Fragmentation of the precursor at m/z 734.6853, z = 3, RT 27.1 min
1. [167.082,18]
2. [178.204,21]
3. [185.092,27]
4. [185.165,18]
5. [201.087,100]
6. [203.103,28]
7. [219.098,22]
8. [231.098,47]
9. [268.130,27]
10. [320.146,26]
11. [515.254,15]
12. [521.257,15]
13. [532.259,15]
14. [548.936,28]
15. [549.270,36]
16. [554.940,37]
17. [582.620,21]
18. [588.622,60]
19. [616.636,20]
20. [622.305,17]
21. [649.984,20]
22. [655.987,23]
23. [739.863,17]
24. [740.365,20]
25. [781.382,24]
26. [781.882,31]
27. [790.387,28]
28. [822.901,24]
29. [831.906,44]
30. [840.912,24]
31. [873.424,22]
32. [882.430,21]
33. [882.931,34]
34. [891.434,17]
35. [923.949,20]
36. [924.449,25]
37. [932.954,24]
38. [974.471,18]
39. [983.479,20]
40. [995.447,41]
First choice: SDDKKFVQDVNTTTTTTTEA
ID confidence: good
Modified residues: none; Calculated mass: 2201.0336 Da; Share of listed intensity explained: 52%; Protein match: Uncharacterized protein (LOC112291213, A0A2K1JGM8); Residues: 567-586
Annotated peaks:
y2: 219.098
y3: 320.146
b9++: 532.259
b13++: 739.863
b14++: 790.387
b15++: 840.912
b16++: 891.434
y2-H2O: 201.087
b14-H2O++: 781.382
b15-H2O++: 831.906
b16-H2O++: 882.430
b17-H2O++: 932.954
b18-H2O++: 983.479
int. TT-H2O: 185.092
int. TT: 203.103
int. TE: 231.098
b13++ 13C: 740.365
b14-H2O++ 13C: 781.882
b16-H2O++ 13C: 882.931

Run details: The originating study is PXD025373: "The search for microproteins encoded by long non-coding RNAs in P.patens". This one is from Physcomitrium patens. Peptidomic mass spectrometry of the moss Physcomitrella patens was used to validate translation of small open reading frames predicted in long non-coding RNAs. Recorded for this sample: material: gametophore; extract: endogenous peptides. Take into account that no protease digestion was applied to these peptides. Precursors were fragmented using HCD; instrument: Q Exactive HF.